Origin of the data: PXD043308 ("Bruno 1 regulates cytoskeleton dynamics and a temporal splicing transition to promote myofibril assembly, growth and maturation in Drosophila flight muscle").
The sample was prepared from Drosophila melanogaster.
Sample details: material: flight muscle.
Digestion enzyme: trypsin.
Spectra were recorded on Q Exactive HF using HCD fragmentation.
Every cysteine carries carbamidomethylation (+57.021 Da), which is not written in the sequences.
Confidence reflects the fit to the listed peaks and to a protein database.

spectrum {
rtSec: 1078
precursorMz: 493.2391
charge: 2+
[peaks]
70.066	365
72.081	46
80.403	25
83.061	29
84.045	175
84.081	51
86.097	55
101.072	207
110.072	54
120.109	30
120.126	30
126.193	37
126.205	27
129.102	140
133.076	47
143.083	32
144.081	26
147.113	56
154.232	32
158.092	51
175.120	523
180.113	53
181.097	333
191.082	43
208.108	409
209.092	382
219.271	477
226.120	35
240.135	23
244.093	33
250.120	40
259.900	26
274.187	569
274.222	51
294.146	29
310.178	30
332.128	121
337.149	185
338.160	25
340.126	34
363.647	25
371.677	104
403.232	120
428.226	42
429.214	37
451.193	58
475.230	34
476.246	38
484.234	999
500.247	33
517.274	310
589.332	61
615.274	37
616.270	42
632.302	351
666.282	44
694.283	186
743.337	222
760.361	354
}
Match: QPQDNEVR, probability 99%
PTMs: none
Molecular formula: C39H64N14O16
Calculated monoisotopic mass: 984.4625 Da
Precursor error: +1.2 ppm
Cleavages seen: 7 of 7
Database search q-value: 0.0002
Protein match: RE18101p (vir-1, Q8SZ36)
Species: Drosophila melanogaster
Neutral mass: 984.464 Da
Order taken from the database: none
Peak identities: 70.066 -> imm P; 72.081 -> imm V; 84.045 -> imm E-H2O; 101.072 -> a1; 158.092 -> y1-NH3; 175.120 -> y1; 208.108 -> b2-H2O; 209.092 -> b2-NH3; 226.120 -> b2; 244.093 -> internal-QD; 274.187 -> y2; 337.149 -> b3-NH3; 371.677 -> y6-H2O^2+; 403.232 -> y3; 429.214 -> y7^2+; 451.193 -> b4-H2O; 484.234 -> prec-H2O^2+; 500.247 -> y4-NH3; 517.274 -> y4; 615.274 -> y5-NH3; 632.302 -> y5; 694.283 -> b6-H2O; 743.337 -> y6-NH3; 760.361 -> y6